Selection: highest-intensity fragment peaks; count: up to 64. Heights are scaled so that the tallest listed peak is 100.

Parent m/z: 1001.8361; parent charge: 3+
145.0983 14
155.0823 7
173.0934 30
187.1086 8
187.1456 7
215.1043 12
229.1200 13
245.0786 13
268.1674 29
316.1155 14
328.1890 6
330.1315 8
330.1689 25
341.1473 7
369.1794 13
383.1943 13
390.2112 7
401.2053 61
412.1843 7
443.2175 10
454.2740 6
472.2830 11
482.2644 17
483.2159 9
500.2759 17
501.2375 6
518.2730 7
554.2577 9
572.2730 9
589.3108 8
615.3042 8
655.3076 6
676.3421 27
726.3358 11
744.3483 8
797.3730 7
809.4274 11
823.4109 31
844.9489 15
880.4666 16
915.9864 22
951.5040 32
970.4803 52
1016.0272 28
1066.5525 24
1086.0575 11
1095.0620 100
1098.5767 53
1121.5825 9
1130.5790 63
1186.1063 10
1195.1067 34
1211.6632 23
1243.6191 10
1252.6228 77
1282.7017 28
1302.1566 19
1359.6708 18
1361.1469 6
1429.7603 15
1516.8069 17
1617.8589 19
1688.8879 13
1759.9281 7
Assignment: ATLDVDEAGTEAAAATSFAIKFFSAQTNR
Match confidence: very high
Elemental formula: C131H203N35O46; Theoretical neutral mass: 3002.4621 Da; Error: +8.1 ppm; Intensity explained: 93%; Backbone bonds with an ion: 25 of 28; Precursor neutral mass: 3002.486 Da; Residues whose order the peaks leave open: A1-T2, T27-R29
Peaks accounted for: 390.2112: y3; 518.2730: y4; 589.3108: y5; 676.3421: y6; 823.4109: y7; 970.4803: y8; 1098.5767: y9; 1211.6632: y10; 1282.7017: y11; 1429.7603: y12; 1516.8069: y13; 1617.8589: y14; 809.4274: y14++; 1688.8879: y15; 844.9489: y15++; 1759.9281: y16; 880.4666: y16++; 915.9864: y17++; 951.5040: y18++; 1016.0272: y19++; 1066.5525: y20++; 1095.0620: y21++; 1130.5790: y22++; 1195.1067: y23++; 1252.6228: y24++; 1302.1566: y25++; 1359.6708: y26++; 173.0934: b2; 401.2053: b4; 500.2759: b5; 615.3042: b6; 744.3483: b7; 1243.6191: b25++; 1086.0575: y21-H2O++; 1121.5825: y22-H2O++; 1186.1063: y23-H2O++; 155.0823: b2-H2O; 268.1674: b3-H2O; 383.1943: b4-H2O; 482.2644: b5-H2O; 726.3358: b7-H2O; 797.3730: b8-H2O; 145.0983: a2; 472.2830: a5; 187.1086: int. DV-CO; 215.1043: int. DV; 229.1200: int. LD; 245.0786: int. DE; 316.1155: int. DEA; 328.1890: int. LDV; 330.1315: int. DVD; 330.1689: int. TLD; 443.2175: int. LDVD

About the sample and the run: The sample was sourced from Homo sapiens. The proteins had been digested by trypsin. Fragmentation | HCD.